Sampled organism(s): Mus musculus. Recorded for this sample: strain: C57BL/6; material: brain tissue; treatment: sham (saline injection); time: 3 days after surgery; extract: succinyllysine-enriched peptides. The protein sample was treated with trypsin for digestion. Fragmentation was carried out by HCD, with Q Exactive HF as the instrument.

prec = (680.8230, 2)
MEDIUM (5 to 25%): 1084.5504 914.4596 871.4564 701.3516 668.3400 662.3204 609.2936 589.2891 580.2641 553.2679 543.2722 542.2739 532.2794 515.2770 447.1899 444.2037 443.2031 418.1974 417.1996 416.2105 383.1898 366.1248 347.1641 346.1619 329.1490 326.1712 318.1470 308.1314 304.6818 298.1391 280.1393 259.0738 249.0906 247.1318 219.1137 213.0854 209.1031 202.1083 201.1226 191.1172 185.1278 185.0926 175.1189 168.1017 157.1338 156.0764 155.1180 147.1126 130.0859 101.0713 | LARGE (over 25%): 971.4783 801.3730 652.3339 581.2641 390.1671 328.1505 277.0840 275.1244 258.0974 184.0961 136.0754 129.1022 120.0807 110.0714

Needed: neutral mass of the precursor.
Neutral mass: 1359.631 Da; formula: (m/z − 1.00728) × 2.

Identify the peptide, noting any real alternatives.
M[+15.9949]EIGLPDEK[+100.0160]GR (confidence 99%)

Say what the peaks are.
175.1189 [y1], 213.0854 [b2-CH4SO], 249.0906 [a2], 259.0738 [b2-H2O], 277.0840 [b2], 326.1712 [b3-CH4SO], 383.1898 [b4-CH4SO], 390.1671 [b3], 447.1899 [b4], 589.2891 [y4], 801.3730 [y6], 914.4596 [y7], 971.4783 [y8], 1084.5504 [y9]

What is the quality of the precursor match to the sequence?
Computed m/z 680.8243, giving -1.9 ppm error.

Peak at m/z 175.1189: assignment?
The ion y1 accounts for m/z 175.1189: the last residue (R), charge 1+.